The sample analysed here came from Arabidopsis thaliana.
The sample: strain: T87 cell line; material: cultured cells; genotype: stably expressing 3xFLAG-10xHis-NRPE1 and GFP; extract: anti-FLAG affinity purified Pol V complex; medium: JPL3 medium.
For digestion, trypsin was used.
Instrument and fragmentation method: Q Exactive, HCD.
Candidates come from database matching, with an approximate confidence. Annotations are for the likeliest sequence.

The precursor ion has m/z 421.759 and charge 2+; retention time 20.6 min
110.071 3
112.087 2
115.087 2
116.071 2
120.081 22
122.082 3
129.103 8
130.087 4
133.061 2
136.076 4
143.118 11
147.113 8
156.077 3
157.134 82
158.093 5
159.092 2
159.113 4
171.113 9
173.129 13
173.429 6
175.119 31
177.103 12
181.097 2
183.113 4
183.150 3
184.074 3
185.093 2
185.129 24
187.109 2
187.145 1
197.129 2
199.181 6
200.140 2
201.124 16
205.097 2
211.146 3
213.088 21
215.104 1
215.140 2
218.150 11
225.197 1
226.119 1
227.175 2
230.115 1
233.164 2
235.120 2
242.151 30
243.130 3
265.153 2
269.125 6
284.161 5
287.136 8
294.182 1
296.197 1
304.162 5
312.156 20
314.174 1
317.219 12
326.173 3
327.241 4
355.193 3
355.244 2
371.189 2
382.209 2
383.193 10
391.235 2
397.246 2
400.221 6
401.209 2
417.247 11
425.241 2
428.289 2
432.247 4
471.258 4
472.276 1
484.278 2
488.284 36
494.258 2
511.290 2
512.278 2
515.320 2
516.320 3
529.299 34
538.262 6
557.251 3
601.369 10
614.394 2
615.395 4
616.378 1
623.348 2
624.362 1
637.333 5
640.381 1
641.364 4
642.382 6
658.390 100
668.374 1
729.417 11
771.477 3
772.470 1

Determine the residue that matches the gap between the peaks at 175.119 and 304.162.
Observed difference: 129.043. Matching residue: glutamate (E). Residue mass: 129.043.

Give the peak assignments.
658.390 [y6+]; 157.134 [a2+]; 488.284 [y4+]; 175.119 [y1+]; 242.151 [b3+]; 185.129 [b2+]; 143.118 [internal LG-CO]; 417.247 [y3+]; 601.369 [y5+]; 171.113 [internal LG]; 287.136 [y2-NH3+]; 400.221 [y3-NH3+]; 304.162 [y2+]; 158.093 [y1-NH3+]; 641.364 [y6-NH3+]; 471.258 [y4-NH3+]; 771.477 [y7+]; 112.087 [R-NH3 immonium]; 640.381 [y6-H2O+]; 314.174 [internal ALE]

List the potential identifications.
ALGLALER - very strong, 99%

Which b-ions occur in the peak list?
b2 and b3.

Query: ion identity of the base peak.
The peak at m/z 658.390 belongs to y6+, i.e. the last 6 residues (GLALER), charge 1+.

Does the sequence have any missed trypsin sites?
Zero missed sites.

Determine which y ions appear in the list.
y1, y2, y3, y4, y5, y6 and y7.